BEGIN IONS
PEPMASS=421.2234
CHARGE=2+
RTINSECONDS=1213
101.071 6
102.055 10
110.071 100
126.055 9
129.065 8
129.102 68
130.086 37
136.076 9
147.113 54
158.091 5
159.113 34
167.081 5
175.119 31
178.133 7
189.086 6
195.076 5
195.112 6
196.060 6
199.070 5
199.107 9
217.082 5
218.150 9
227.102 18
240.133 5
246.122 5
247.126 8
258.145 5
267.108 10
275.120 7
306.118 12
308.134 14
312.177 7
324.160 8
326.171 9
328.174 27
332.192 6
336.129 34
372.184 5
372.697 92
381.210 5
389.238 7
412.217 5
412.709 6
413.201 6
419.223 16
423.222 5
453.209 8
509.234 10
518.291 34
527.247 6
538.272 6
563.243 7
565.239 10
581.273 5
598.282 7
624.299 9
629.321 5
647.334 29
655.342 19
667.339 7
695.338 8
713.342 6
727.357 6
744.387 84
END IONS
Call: PPEVSNAK
P(correct): 99%
Modified residues: none
Calculated monoisotopic mass: 840.4341 Da
Error: -2.2 ppm
Explained intensity: 55%
Bond coverage: 7 of 7
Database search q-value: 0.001
Observed mass: 840.432 Da
Residues whose order the peaks leave open: none
Annotation: Imm-E (102.055), y1-18 (129.102), y1-17 (130.086), y1 (147.113), b2 (195.112), PE-28 internal (199.107), y2 (218.150), PE internal (227.102), b3 (324.160), PEV internal (326.171), y3 (332.192), VSNA internal (372.184), y7^2 (372.697), prec-18^2 (412.217), prec-17^2 (412.709), PEVS internal (413.201), y4 (419.223), b4 (423.222), y5 (518.291), PEVSN internal (527.247), PEVSNA internal (598.282), b6 (624.299), y6-18 (629.321), y6 (647.334), a7 (667.339), b7 (695.338), y7-17 (727.357), y7 (744.387)

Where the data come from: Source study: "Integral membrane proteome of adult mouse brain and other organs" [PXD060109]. Sample from Mus musculus. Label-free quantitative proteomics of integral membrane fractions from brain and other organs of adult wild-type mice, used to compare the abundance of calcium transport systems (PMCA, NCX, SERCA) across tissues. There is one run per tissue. Experimental condition: genotype: wild type; material: forebrain; extract: integral membrane fraction (carbonate-extracted); time: adult. Protease used: trypsin.